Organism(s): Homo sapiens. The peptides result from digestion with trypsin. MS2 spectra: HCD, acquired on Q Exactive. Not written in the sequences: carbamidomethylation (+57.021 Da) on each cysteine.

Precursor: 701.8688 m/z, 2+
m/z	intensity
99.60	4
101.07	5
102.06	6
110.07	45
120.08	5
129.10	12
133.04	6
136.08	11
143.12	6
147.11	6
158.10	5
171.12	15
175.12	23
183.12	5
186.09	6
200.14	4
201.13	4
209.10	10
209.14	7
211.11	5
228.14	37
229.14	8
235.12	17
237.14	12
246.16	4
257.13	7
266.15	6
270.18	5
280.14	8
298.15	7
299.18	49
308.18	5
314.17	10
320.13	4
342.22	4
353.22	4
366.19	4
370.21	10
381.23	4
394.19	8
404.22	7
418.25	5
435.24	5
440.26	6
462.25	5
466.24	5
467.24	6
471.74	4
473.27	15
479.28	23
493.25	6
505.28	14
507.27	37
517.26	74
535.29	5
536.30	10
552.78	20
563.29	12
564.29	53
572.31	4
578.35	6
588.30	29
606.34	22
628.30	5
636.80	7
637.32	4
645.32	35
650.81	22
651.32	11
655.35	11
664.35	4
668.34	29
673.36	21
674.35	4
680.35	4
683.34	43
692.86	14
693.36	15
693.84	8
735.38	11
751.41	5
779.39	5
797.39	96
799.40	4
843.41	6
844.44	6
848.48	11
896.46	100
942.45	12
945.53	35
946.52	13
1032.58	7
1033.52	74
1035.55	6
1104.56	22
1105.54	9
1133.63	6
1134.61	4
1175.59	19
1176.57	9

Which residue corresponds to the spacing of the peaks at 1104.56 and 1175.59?
Observed difference: 71.03. Matching residue: alanine (A). Residue mass: 71.04.

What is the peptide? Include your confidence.
INAAHVEYSTAAR, probability 99%

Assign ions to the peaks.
[(175.12, "y1"), (246.16, "y2"), (418.25, "y4"), (505.28, "y5"), (668.34, "y6"), (797.39, "y7"), (896.46, "y8"), (1033.52, "y9"), (517.26, "y9++"), (1104.56, "y10"), (552.78, "y10++"), (1175.59, "y11"), (588.30, "y11++"), (645.32, "y12++"), (228.14, "b2"), (299.18, "b3"), (370.21, "b4"), (507.27, "b5"), (606.34, "b6"), (735.38, "b7"), (158.10, "y1-NH3"), (229.14, "y2-NH3"), (651.32, "y6-NH3"), (636.80, "y12-NH3++"), (211.11, "b2-NH3"), (200.14, "a2"), (342.22, "a4"), (479.28, "a5"), (692.86, "parent-H2O++"), (693.36, "parent-NH3++"), (186.09, "NA internal"), (209.10, "AH internal"), (209.14, "HV-CO internal"), (237.14, "HV internal"), (257.13, "NAA internal"), (280.14, "AAH internal"), (394.19, "NAAH internal"), (102.06, "E immonium"), (110.07, "H immonium"), (136.08, "Y immonium")]

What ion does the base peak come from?
The ion at m/z 896.46 is y8, corresponding to the last 8 residues (VEYSTAAR), charge 1+.

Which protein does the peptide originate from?
Elongation factor Tu, mitochondrial (TUFM, P49411), residues 111 to 123.